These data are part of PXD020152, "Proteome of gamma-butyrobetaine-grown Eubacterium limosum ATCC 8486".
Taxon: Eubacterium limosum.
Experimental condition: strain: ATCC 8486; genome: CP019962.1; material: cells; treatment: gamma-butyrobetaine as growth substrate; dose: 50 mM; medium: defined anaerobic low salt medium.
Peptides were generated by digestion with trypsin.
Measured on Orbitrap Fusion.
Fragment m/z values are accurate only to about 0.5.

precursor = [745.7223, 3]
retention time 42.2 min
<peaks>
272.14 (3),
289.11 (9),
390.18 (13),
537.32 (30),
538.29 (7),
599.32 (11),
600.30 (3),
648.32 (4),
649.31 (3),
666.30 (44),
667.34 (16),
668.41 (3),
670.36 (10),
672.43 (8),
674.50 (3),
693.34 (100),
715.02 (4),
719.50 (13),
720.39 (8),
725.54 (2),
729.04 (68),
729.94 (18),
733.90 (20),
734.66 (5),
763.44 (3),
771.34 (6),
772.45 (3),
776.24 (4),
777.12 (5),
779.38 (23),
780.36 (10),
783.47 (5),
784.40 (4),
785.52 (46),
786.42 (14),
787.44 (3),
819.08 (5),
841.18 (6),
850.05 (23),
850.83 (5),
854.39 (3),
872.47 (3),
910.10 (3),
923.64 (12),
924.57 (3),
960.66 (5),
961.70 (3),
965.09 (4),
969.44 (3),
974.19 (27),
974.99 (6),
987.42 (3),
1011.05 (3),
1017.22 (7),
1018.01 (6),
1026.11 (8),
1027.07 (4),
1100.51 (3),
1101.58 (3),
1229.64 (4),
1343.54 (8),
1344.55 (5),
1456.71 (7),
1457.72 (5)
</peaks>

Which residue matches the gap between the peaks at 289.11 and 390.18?
The peaks are 101.07 apart, matching threonine (T) with residue mass 101.05.

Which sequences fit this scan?
IALSDVATTDLENLIEFTNR, 99%

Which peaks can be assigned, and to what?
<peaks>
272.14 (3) y2-NH3,
289.11 (9) y2,
390.18 (13) y3,
537.32 (30) y4,
538.29 (7) y4 isotope,
599.32 (11) b6,
600.30 (3) b6 isotope,
648.32 (4) y5-H2O,
649.31 (3) unknown,
666.30 (44) y5,
667.34 (16) y5 isotope,
668.41 (3) unknown,
670.36 (10) b7,
672.43 (8) b13 2+,
674.50 (3) unknown,
693.34 (100) unknown,
715.02 (4) unknown,
719.50 (13) unknown,
720.39 (8) unknown,
725.54 (2) unknown,
729.04 (68) b14 2+,
729.94 (18) unknown,
733.90 (20) unknown,
734.66 (5) unknown,
763.44 (3) unknown,
771.34 (6) b8,
772.45 (3) b8 isotope,
776.24 (4) unknown,
777.12 (5) unknown,
779.38 (23) y6,
780.36 (10) y6 isotope,
783.47 (5) y13 2+,
784.40 (4) unknown,
785.52 (46) b15 2+,
786.42 (14) unknown,
787.44 (3) unknown,
819.08 (5) y14 2+,
841.18 (6) unknown,
850.05 (23) b16 2+,
850.83 (5) unknown,
854.39 (3) b9-H2O,
872.47 (3) b9,
910.10 (3) unknown,
923.64 (12) b17 2+,
924.57 (3) unknown,
960.66 (5) unknown,
961.70 (3) unknown,
965.09 (4) b18-H2O 2+,
969.44 (3) unknown,
974.19 (27) b18 2+,
974.99 (6) unknown,
987.42 (3) b10,
1011.05 (3) unknown,
1017.22 (7) unknown,
1018.01 (6) unknown,
1026.11 (8) y18 2+,
1027.07 (4) unknown,
1100.51 (3) b11,
1101.58 (3) b11 isotope,
1229.64 (4) b12,
1343.54 (8) b13,
1344.55 (5) b13 isotope,
1456.71 (7) b14,
1457.72 (5) b14 isotope
</peaks>

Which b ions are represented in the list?
b6, b7, b8, b9, b10, b11, b12, b13, b14, b15, b16, b17 and b18.

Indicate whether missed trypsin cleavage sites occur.
No, none.

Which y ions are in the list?
y2, y3, y4, y5, y6, y13, y14 and y18.